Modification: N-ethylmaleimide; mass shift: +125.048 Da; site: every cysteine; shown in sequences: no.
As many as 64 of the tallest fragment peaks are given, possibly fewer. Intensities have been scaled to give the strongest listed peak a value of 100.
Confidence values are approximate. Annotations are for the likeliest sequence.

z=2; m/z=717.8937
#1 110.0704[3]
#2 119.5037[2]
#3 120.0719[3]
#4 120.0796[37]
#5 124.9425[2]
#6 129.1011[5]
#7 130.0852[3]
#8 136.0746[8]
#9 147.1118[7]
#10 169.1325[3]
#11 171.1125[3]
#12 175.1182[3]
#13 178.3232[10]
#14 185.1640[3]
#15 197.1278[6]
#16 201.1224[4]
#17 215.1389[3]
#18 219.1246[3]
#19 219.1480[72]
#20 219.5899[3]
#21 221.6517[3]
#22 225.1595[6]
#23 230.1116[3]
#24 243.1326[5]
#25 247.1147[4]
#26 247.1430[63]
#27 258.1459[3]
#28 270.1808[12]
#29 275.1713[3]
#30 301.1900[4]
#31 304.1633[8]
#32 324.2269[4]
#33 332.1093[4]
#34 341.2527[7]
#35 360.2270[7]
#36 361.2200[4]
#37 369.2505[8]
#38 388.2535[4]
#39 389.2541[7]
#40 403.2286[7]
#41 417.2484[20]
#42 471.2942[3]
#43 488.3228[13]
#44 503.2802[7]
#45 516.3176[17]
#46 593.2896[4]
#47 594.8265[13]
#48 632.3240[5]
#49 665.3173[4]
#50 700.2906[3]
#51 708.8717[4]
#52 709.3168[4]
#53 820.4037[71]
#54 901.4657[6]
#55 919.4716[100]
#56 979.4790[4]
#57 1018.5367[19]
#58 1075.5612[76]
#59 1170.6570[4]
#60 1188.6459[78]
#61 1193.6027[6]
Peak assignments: [(147.1118, "y1 +K"), (275.1713, "y2 +Q"), (388.2535, "y3 +L"), (503.2802, "y4 +D"), (632.3240, "y5 +E"), (820.4037, "y7 +TS"), (919.4716, "y8 +V"), (1018.5367, "y9 +V"), (1075.5612, "y10 +G"), (1188.6459, "y11 +L"), (594.8265, "y11++"), (247.1430, "b2 +FV"), (360.2270, "b3 +L"), (417.2484, "b4 +G"), (516.3176, "b5 +V"), (129.1011, "y1-H2O"), (130.0852, "y1-NH3"), (258.1459, "y2-NH3"), (901.4657, "y8-H2O"), (219.1480, "a2"), (389.2541, "a4"), (488.3228, "a5"), (171.1125, "int. LG"), (201.1224, "int. VT"), (270.1808, "int. VLG"), (332.1093, "int. SED"), (369.2505, "int. VLGV"), (120.0796, "imm(F)")]
Call: FVLGVVTSEDLQK
Confidence in the match: very strong
Mods: none
Molecular formula: C65H107N15O21
Calculated mass: 1433.7766 Da
Mass error: -2.6 ppm
Cleavages seen: 10 of 12
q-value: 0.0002
Stretches of unproven order: F1-V2, T7-S8

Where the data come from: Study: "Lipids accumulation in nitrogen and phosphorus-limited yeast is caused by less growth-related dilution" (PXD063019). The study covers Yarrowia lipolytica and Rhodotorula toruloides. The sample: strain: IFO0880; material: cells; method: label-free data-dependent acquisition, Orbitrap Fusion Lumos. Proteolysis: trypsin. Method used for fragmentation: HCD.